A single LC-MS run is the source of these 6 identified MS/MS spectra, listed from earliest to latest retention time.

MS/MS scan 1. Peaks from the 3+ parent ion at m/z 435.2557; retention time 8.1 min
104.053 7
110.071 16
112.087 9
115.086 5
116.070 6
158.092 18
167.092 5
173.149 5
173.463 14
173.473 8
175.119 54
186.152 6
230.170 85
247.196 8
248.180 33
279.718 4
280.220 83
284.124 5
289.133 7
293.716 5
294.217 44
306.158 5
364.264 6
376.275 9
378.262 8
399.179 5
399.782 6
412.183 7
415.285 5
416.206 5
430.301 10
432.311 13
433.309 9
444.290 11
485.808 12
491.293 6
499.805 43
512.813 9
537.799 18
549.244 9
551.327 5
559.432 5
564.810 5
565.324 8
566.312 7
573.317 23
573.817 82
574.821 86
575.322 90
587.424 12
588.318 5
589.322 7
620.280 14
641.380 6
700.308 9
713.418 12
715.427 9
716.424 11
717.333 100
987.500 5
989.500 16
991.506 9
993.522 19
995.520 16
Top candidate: [+229.1629]-K[+229.1629]PADQMR
Probability correct: 99%
Modifications: a TMT 6/10/11-plex tag on the N-terminus and a TMT 6/10/11-plex tag on K1
Mass error: -2.4 ppm
Stretches of unproven order: D4-Q5
Assignments: immonium M = 104.053, immonium R-NH3 = 112.087, y1-NH3 = 158.092, y1 = 175.119, cleaved tag = 230.170, int(PAD) = 284.124, y2-NH3 = 289.133, b1++ = 294.217, y2 = 306.158, b3++ = 378.262, int(PADQ) = 412.183, y3-H2O = 416.206, b5-NH3++ = 491.293, b5++ = 499.805, y4 = 549.244, a1 = 559.432, b6++ = 565.324, b1 = 587.424, y5 = 620.280, y6-NH3 = 700.308, y6 = 717.333

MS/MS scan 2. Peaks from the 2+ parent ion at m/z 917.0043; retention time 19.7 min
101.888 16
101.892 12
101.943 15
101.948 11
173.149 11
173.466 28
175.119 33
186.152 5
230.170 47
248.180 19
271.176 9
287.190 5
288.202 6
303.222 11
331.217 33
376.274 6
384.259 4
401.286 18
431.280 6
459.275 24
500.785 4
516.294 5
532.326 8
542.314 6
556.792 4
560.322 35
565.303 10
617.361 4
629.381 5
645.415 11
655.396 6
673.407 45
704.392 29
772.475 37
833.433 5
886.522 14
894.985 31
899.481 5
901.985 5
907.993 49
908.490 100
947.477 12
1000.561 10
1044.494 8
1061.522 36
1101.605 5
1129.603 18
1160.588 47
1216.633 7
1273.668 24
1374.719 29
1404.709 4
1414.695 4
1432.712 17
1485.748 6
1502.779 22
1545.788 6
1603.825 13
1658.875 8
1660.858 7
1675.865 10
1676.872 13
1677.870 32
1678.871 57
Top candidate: [+229.1629]-TQTIVNNESSEILR
Probability correct: 90%
Modifications: a TMT 6/10/11-plex tag on the N-terminus
Mass error: +5.3 ppm
Stretches of unproven order: S10-E11
Assignments: y1 = 175.119, cleaved tag = 230.170, y2-NH3 = 271.176, y2 = 288.202, a1 = 303.222, b1 = 331.217, y3-NH3 = 384.259, y3 = 401.286, a2 = 431.280, b2 = 459.275, a3 = 532.326, b3-H2O = 542.314, b3 = 560.322, y5 = 617.361, a4 = 645.415, b4-H2O = 655.396, b4 = 673.407, y6 = 704.392, b5 = 772.475, y7 = 833.433, b6 = 886.522, prec-H2O++ = 907.993, prec-NH3++ = 908.490, y8 = 947.477, b7 = 1000.561, y9-NH3 = 1044.494, y9 = 1061.522, a8 = 1101.605, b8 = 1129.603, y10 = 1160.588, b9 = 1216.633, y11 = 1273.668, y12 = 1374.719, a11 = 1404.709, b11-H2O = 1414.695, b11 = 1432.712, y13-NH3 = 1485.748, y13 = 1502.779, b12 = 1545.788, b13 = 1658.875

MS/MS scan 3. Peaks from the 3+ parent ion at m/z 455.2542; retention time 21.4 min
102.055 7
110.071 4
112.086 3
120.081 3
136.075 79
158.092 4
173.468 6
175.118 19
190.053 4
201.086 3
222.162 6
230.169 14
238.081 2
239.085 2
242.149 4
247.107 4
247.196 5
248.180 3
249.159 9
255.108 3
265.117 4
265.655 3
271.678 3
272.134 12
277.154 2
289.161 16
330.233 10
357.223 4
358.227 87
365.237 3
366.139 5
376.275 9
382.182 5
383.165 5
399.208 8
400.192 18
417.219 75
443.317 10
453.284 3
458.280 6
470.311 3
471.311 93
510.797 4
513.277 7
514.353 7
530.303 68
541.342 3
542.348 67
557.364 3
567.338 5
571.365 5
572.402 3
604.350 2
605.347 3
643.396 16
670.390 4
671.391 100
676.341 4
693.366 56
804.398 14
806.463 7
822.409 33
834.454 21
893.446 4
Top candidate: [+229.1629]-QLAEYLQNR
Probability correct: 99%
Modifications: a TMT 6/10/11-plex tag on the N-terminus
Mass error: -3.7 ppm
Stretches of unproven order: none
Assignments: immonium E = 102.055, immonium R-NH3 = 112.086, immonium Y = 136.075, y1-NH3 = 158.092, y1 = 175.118, int(AE) = 201.086, cleaved tag = 230.169, int(LQ) = 242.149, int(YL-CO) = 249.159, y4++ = 265.655, y2-NH3 = 272.134, int(YL) = 277.154, y2 = 289.161, a1 = 330.233, b1 = 358.227, y3-H2O = 399.208, y3-NH3 = 400.192, y3 = 417.219, a2 = 443.317, b2 = 471.311, y4-NH3 = 513.277, a3 = 514.353, y4 = 530.303, b3 = 542.348, a4 = 643.396, b4 = 671.391, y5-NH3 = 676.341, y5 = 693.366, y6-H2O = 804.398, a5 = 806.463, y6 = 822.409, b5 = 834.454, y7 = 893.446

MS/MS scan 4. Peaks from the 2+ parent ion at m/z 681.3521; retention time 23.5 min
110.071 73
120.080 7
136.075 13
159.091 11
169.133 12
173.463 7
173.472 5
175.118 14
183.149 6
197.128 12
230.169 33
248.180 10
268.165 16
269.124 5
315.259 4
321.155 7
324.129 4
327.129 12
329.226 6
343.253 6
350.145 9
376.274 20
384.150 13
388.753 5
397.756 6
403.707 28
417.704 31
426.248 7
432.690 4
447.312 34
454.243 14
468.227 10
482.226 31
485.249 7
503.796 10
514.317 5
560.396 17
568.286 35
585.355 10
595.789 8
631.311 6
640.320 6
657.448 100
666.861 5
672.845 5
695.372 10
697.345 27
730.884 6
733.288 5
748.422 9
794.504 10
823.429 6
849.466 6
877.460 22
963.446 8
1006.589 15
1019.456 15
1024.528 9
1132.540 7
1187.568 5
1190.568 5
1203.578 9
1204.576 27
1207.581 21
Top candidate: [+229.1629]-LGNAYEFYR
Probability correct: 99%
Modifications: a TMT 6/10/11-plex tag on the N-terminus
Mass error: -6.0 ppm
Stretches of unproven order: G2-N3
Assignments: immonium F = 120.080, immonium Y = 136.075, y1 = 175.118, cleaved tag = 230.169, a1 = 315.259, y2-NH3 = 321.155, b1 = 343.253, y3-NH3 = 468.227, y3 = 485.249, b3 = 514.317, b4 = 585.355, prec-NH3++ = 672.845, b5 = 748.422, a6 = 849.466, b6 = 877.460, y8 = 1019.456, b7 = 1024.528

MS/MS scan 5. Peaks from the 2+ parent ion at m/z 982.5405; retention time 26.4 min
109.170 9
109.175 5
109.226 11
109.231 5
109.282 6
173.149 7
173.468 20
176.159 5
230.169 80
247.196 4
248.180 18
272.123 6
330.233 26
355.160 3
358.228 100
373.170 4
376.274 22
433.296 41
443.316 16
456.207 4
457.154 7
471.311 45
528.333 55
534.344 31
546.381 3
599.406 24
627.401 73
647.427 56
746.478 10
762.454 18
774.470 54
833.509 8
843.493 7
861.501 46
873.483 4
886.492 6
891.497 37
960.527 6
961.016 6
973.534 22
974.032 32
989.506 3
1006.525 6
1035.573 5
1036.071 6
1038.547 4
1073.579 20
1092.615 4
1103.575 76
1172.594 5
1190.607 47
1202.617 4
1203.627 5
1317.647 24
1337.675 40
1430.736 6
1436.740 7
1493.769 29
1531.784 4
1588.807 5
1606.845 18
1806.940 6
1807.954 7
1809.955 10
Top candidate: [+229.1629]-QIGVFSPDEDLTGK[+229.1629]
Probability correct: 99%
Modifications: a TMT 6/10/11-plex tag on the N-terminus and a TMT 6/10/11-plex tag on K14
Mass error: -0.2 ppm
Stretches of unproven order: none
Assignments: cleaved tag = 230.169, a1 = 330.233, b1 = 358.228, y1 = 376.274, y2 = 433.296, a2 = 443.316, int(PDED) = 457.154, b2 = 471.311, b3 = 528.333, y3 = 534.344, a4 = 599.406, b4 = 627.401, y4 = 647.427, a5 = 746.478, y5 = 762.454, b5 = 774.470, a6 = 833.509, b6-H2O = 843.493, b6 = 861.501, y6-H2O = 873.483, y6 = 891.497, prec-H2O++ = 973.534, prec-NH3++ = 974.032, y7 = 1006.525, b8 = 1073.579, y8 = 1103.575, y9-H2O = 1172.594, y9 = 1190.607, b9 = 1202.617, b9 isotope = 1203.627, b10 = 1317.647, y10 = 1337.675, b11 = 1430.736, y11 = 1436.740, y12 = 1493.769, b12 = 1531.784, b13 = 1588.807, y13 = 1606.845

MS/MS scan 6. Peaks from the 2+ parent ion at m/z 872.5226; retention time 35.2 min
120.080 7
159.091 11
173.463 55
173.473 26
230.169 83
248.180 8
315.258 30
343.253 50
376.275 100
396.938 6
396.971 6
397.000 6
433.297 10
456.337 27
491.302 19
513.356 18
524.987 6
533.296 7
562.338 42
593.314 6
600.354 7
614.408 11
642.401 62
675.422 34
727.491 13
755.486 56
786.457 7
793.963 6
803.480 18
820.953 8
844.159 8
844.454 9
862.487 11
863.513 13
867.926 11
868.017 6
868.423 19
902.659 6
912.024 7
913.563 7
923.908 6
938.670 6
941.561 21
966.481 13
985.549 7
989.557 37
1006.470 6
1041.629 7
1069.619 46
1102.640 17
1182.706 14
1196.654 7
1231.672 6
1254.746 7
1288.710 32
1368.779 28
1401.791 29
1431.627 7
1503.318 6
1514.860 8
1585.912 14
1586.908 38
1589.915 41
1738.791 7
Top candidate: [+229.1629]-ILGEIWQIADK[+229.1629]
Probability correct: 99%
Modifications: a TMT 6/10/11-plex tag on the N-terminus and a TMT 6/10/11-plex tag on K11
Mass error: -1.7 ppm
Stretches of unproven order: none
Assignments: immonium W = 159.091, cleaved tag = 230.169, a1 = 315.258, b1 = 343.253, y1 = 376.275, b2 = 456.337, y2 = 491.302, b3 = 513.356, y3 = 562.338, a4 = 614.408, b4 = 642.401, y4 = 675.422, a5 = 727.491, b5 = 755.486, y5-NH3 = 786.457, y5 = 803.480, prec-H2O++ = 863.513, a6 = 913.563, b6 = 941.561, y6 = 989.557, a7 = 1041.629, b7 = 1069.619, y7 = 1102.640, b8 = 1182.706, y9 = 1288.710, b10 = 1368.779, y10 = 1401.791

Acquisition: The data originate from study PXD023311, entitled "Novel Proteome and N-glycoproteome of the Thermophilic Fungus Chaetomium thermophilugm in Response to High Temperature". Material from Thermochaetoides thermophila was analysed. Experimental condition: strain: CGMCC 3.17990; material: mycelium; medium: CCM medium; time: 3 days growth; temperature: 30, 50 and 55 °C mixed in one TMT set; fraction: 13. The digestion used trypsin. The instrument in this experiment was Q Exactive Plus; ions were fragmented by HCD.